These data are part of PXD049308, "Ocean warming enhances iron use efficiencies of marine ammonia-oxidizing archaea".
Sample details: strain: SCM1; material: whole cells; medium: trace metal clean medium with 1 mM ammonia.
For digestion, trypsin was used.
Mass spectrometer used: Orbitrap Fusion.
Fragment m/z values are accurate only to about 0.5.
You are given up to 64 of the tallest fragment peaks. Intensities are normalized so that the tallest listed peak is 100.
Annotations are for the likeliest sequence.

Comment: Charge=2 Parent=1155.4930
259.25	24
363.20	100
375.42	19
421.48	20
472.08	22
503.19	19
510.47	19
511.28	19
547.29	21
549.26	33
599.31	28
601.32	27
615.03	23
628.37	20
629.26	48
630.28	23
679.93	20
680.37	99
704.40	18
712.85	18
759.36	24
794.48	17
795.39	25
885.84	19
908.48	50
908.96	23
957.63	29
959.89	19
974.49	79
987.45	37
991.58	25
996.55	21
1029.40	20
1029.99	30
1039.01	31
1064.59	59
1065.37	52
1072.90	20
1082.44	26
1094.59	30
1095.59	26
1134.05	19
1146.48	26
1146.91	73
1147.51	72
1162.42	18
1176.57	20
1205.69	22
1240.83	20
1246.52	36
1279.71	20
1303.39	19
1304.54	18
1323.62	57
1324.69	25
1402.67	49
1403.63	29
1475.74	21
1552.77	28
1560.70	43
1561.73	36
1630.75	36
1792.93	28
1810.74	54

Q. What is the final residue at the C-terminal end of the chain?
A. That is arginine (R).

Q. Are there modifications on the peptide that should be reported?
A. Yes. Modification entry: carbamidomethylation on C9.

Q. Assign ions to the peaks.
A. 549.26 [y5], 680.37 [y6], 795.39 [y7], 908.48 [y8], 1064.59 [y10], 1323.62 [y12], 1552.77 [y14], 1810.74 [y16], 629.26 [b5], 987.45 [b8], 1147.51 [b9], 1246.52 [b10], 1402.67 [b12], 1630.75 [b14], 259.25 [y2-NH3], 601.32 [a5], 363.20 [y3 or b3], 974.49 [y17++ or b17++], 1146.91 [precursor-H2O++], 630.28 [b5 13C], 1324.69 [y12 13C], 1403.63 [b12 13C]

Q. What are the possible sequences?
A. {"FSQHEENDC[Carbamidomethyl]VGVIDMADSTR": "99%"}

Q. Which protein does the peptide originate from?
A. histidine kinase (Nmar_1766, A9A3W2), residues 394 to 413.

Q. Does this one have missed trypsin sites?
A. None present.